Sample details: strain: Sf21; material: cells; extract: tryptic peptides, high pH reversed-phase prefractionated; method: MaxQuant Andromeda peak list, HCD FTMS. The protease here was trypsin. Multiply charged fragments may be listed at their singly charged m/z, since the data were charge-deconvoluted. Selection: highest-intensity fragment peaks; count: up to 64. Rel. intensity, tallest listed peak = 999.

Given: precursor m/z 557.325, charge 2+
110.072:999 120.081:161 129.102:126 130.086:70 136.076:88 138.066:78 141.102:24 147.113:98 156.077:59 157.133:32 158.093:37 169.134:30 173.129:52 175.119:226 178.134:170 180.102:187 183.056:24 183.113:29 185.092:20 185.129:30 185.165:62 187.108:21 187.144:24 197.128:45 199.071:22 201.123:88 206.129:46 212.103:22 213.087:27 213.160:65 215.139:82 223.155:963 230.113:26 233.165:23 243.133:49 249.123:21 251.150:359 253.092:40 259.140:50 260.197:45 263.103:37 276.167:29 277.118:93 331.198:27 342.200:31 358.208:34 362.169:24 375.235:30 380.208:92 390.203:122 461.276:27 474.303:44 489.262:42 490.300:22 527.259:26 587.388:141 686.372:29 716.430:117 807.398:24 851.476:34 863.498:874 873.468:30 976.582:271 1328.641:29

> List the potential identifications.
HIFELVVTR (near certain)

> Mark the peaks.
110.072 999 immonium H
120.081 161 immonium F
129.102 126 ?
130.086 70 ?
136.076 88 ?
138.066 78 ?
141.102 24 ?
147.113 98 ?
156.077 59 ?
157.133 32 ?
158.093 37 y_1-NH3
169.134 30 ?
173.129 52 int(VT-CO)
175.119 226 y_1
178.134 170 ?
180.102 187 ?
183.056 24 ?
183.113 29 int(VT-H2O)
185.092 20 ?
185.129 30 ?
185.165 62 int(LV-CO)
187.108 21 ?
187.144 24 ?
197.128 45 ?
199.071 22 ?
201.123 88 int(VT)
206.129 46 ?
212.103 22 ?
213.087 27 ?
213.160 65 int(LV)
215.139 82 int(EL-CO)
223.155 963 a_2
230.113 26 ?
233.165 23 ?
243.133 49 int(EL)
249.123 21 int(FE-CO)
251.150 359 b_2
253.092 40 ?
259.140 50 y_2-NH3
260.197 45 ?
263.103 37 ?
276.167 29 y_2
277.118 93 int(FE)
331.198 27 ?
342.200 31 int(ELV)
358.208 34 y_3-NH3
362.169 24 ?
375.235 30 y_3
380.208 92 b_3-H2O
390.203 122 int(IFE)
461.276 27 ?
474.303 44 y_4
489.262 42 ?
490.300 22 ?
527.259 26 b_4
587.388 141 y_5
686.372 29 ?
716.430 117 y_6
807.398 24 ?
851.476 34 ?
863.498 874 y_7
873.468 30 ?
976.582 271 y_8
1328.641 29 ?

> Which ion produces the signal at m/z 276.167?
For m/z 276.167, the assignment is y_2: the last 2 residues (TR), charge 1+.

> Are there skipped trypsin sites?
None were missed.

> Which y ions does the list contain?
y1, y2, y3, y4, y5, y6, y7 and y8.